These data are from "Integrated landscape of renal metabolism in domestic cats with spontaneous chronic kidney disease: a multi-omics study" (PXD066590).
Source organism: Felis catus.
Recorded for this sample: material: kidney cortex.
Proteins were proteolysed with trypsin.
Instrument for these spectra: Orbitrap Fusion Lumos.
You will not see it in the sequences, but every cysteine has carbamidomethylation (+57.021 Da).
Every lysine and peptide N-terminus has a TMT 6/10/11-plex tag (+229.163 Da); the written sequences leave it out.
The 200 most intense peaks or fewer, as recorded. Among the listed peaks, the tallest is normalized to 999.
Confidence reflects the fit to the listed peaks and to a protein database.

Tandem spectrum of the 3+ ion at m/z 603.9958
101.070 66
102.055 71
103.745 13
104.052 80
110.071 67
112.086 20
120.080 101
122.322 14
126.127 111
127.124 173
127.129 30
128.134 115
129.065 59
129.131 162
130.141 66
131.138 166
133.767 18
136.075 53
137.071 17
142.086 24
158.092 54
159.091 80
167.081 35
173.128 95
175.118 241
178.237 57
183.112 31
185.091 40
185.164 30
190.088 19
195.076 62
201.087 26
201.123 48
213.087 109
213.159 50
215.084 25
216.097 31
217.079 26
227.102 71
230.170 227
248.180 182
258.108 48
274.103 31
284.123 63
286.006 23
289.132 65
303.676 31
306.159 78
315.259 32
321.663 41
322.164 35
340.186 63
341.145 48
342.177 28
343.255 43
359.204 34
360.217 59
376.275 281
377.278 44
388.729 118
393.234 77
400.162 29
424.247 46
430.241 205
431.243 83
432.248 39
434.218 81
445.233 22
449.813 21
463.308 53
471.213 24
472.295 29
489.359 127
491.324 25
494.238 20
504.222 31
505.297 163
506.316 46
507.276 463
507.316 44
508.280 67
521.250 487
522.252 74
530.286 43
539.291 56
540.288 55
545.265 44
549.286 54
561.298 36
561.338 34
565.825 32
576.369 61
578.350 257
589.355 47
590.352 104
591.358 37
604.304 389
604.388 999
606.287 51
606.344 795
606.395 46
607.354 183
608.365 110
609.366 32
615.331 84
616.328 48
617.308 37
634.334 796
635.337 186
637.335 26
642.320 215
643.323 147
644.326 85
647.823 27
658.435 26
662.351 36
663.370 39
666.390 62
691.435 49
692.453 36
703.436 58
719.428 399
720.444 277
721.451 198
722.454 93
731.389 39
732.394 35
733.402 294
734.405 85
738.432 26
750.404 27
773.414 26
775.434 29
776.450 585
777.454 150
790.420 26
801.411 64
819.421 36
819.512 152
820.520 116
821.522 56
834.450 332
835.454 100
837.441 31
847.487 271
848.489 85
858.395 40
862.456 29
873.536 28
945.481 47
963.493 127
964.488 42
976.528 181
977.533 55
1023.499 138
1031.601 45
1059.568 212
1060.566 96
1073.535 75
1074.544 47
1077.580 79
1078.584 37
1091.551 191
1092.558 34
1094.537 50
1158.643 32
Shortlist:
- YNVLGAETVISQMR - 0.99
Theoretical neutral mass: 1808.9658 Da
Cleavages seen: 13 of 13
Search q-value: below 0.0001
Protein: Uncharacterized protein (HNRNPUL2, A0ABI7YLJ9)
Residues: 482-495
Species: Felis catus
Precursor neutral mass: 1808.966 Da
Residues the ladder does not order: none
Ion assignments: 101.070: imm. Q, 102.055: imm. E, 104.052: imm. M, 112.086: imm. R-NH3, 126.127: tag reporter, 127.124: tag reporter, 127.129: tag reporter, 128.134: tag reporter, 129.065: internal GA, 129.131: tag reporter, 130.141: tag reporter, 131.138: tag reporter, 136.075: imm. Y, 158.092: y1-NH3, 173.128: internal TV-CO, 175.118: y1, 183.112: internal TV-H2O, 185.164: internal VL-CO, 201.087: internal AE, 201.123: internal TV, 213.159: internal VL, 216.097: internal SQ, 230.170: tag ion, 258.108: internal GAE, 289.132: y2-NH3, 306.159: y2, 393.234: b1, 434.218: y3, 504.222: y4-NH3, 507.276: b2, 508.280: b2 M+1, 521.250: y4, 522.252: y4 M+1, 578.350: a3, 606.344: b3, 617.308: y5-NH3, 634.334: y5, 635.337: y5 M+1, 691.435: a4, 719.428: b4, 733.402: y6, 734.405: y6 M+1, 776.450: b5, 777.454: b5 M+1, 834.450: y7, 835.454: y7 M+1, 847.487: b6, 848.489: b6 M+1, 945.481: y8-H2O, 963.493: y8, 964.488: y8 M+1, 976.528: b7, 977.533: b7 M+1, 1059.568: b8-H2O, 1060.566: b8-H2O M+1, 1073.535: y10-H2O, 1074.544: y10-H2O M+1, 1077.580: b8, 1078.584: b8 M+1, 1091.551: y10, 1092.558: y10 M+1, 1158.643: b9-H2O
Probably co-isolated: LYTLVMTDPDAPSR, 3+, precursor 603.32. Ions: 359.204: y3, 430.241: y4, 506.316: b2, 545.265: y5, 642.320: y6, 720.444: b4, 819.512: b5, 858.395: y8